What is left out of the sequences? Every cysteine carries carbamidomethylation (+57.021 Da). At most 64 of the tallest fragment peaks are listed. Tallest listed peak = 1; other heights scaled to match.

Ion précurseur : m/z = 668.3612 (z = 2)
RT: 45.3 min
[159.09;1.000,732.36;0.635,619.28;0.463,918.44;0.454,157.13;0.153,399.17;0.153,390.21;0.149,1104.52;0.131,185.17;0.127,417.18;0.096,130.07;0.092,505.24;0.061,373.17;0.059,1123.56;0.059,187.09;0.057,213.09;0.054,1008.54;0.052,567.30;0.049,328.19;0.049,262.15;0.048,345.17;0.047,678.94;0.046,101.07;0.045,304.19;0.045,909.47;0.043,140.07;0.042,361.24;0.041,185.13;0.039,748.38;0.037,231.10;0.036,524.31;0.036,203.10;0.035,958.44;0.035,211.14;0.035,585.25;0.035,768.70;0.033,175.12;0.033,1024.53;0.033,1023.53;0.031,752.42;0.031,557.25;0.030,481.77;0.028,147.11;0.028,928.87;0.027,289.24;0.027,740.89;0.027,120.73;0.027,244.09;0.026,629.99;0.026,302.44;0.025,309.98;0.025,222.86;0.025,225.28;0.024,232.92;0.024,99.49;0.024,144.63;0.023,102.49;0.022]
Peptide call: VIDFIESGGGITK, almost certain
Molecular formula: C60H98N14O20; Calculated monoisotopic mass: 1334.7082 Da; Precursor error: -0.3 ppm; Species: Synechocystis sp.
Explained peaks:
147.11	y1
361.24	y3
748.38	y8
1008.54	y10
1123.56	y11
328.19	b3
918.44	b9
185.17	a2
Apparently also in the isolation window: ETWWLNDQSR, 2+, precursor 667.81. Ions: y1 175.12, b2 231.10, y2 262.15, y3 390.21, b3 417.18, y4 505.24, y5 619.28, y6 732.36, y8 1104.52

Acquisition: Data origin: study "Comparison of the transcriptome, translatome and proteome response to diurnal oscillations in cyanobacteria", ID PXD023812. The material is from Synechocystis sp. PCC 6803 substr. GT-I. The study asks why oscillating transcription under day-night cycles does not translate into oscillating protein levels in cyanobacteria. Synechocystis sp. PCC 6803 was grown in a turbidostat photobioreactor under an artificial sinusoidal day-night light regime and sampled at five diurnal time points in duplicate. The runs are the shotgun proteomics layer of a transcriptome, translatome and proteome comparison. Experimental condition: strain: PCC 6803 substrain GT-I; material: cells; medium: BG-11; setting: turbidostat photobioreactor, artificial day-night light regime, 7% CO2. Cleaved with trypsin. Fragmentation was carried out by HCD, with Q Exactive HF as the instrument.